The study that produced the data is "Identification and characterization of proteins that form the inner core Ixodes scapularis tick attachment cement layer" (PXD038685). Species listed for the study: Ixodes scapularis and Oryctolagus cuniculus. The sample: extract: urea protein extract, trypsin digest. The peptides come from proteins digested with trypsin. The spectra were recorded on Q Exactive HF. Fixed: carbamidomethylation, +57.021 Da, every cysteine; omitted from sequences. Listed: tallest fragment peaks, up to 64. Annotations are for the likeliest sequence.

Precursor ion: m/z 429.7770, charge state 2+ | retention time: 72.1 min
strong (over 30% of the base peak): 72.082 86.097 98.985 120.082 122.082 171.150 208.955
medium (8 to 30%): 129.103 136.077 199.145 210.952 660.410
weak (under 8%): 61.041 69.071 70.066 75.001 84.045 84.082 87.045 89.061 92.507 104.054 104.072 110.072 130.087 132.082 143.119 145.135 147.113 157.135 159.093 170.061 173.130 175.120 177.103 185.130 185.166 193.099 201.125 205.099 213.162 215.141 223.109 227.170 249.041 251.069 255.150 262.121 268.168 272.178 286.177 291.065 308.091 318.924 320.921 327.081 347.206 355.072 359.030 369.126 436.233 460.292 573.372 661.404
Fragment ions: y1+ at 175.12, y3+ at 347.21, y4+ at 460.29, y5+ at 573.37, y6+ at 660.41, b2+ at 199.15, b3+ at 286.18, b3-H2O+ at 268.17, a2+ at 171.15, imm(V) at 72.08, imm(L/I) at 86.10
Possible peptides:
#1 VVSLLATR, secure
Modifications: none
Elemental formula: C38H71N11O11
Theoretical neutral mass: 857.5335 Da
Precursor error: +7.0 ppm
Cleavages seen: 5 of 7
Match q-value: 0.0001
Protein match: Secreted protein, putative (8041209, B7QH79)
Position in protein: 85-92
Observed mass: 857.539 Da
Order taken from the database: A6-T7